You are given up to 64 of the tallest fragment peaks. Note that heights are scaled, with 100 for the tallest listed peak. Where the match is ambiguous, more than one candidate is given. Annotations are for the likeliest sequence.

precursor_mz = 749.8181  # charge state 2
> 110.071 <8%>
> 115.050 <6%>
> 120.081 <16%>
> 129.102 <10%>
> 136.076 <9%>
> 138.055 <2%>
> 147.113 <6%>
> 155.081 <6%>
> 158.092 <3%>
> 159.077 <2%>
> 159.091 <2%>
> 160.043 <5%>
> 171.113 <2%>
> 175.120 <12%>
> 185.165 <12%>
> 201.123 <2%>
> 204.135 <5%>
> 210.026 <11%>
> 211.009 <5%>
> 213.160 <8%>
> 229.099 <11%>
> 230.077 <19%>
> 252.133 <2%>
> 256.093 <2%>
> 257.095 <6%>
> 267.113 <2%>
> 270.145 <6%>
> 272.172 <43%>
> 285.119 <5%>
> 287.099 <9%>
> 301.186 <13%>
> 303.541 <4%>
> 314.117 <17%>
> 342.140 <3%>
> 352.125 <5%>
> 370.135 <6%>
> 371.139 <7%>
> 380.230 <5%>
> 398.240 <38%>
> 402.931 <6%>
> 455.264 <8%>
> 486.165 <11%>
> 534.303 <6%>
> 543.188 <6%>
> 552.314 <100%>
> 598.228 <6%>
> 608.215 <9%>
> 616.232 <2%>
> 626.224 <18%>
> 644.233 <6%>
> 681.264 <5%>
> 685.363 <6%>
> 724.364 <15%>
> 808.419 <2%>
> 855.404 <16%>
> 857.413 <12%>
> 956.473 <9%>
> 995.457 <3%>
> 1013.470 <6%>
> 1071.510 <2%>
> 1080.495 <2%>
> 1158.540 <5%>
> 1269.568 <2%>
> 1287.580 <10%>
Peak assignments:
| m/z | ion |
|---|---|
| 115.050 | int. GG |
| 129.102 | y1-H2O |
| 147.113 | y1 |
| 155.081 | int. PG |
| 159.077 | int. GT |
| 171.113 | int. IG |
| 204.135 | y2 |
| 229.099 | a2 |
| 230.077 | int. GGD |
| 252.133 | int. PGP |
| 257.095 | b2 |
| 287.099 | int. GGDG |
| 301.186 | y3 |
| 314.117 | b3 |
| 371.139 | b4 |
| 380.230 | y4-H2O |
| 398.240 | y4 |
| 455.264 | y5 |
| 486.165 | b5 |
| 543.188 | b6 |
| 552.314 | y6 |
| 626.224 | b7-H2O |
| 644.233 | b7 |
| 724.364 | y8 |
| 855.404 | y9 |
| 995.457 | y11-H2O |
| 1013.470 | y11 |
ID: C(+39.99)IGGDGTMGDPGPPGK - 75%

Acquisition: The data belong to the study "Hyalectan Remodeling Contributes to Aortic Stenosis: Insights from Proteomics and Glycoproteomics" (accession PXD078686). Source organism: Homo sapiens. Experimental condition: material: aortic valve leaflet; extract: 4 M guanidine hydrochloride extract (core matrisome), deglycosylated. Proteins were digested with trypsin. Which instrument and fragmentation? Q Exactive HF and HCD.